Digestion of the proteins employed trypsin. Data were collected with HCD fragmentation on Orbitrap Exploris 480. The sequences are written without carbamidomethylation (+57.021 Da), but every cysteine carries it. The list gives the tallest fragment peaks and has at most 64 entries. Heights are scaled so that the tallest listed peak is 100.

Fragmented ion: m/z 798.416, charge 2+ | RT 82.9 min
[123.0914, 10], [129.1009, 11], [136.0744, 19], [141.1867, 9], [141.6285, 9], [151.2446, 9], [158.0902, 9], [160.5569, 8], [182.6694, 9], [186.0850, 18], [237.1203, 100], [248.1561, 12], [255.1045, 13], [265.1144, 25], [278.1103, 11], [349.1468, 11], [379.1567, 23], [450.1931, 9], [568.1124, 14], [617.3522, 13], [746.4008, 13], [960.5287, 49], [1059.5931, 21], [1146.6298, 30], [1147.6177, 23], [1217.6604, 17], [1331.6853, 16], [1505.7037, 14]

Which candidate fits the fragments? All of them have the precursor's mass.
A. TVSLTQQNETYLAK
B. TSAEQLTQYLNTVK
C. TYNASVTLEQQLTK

Option C. In terms of matched b and y ions, the counts are 0 for A, 0 for B and 10 for C.

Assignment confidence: 0.99
Peak identities:
237.1203  a2
960.5287  y8
1146.6298  y10
265.1144  b2
379.1567  b3
1059.5931  y9
136.0744  immonium Y
186.0850  internal NA
1217.6604  y11
1331.6853  y12
617.3522  y5
746.4008  y6
248.1561  y2
278.1103  internal YN
129.1009  y1-H2O
349.1468  internal YNA
450.1931  b4
158.0902  internal NA-CO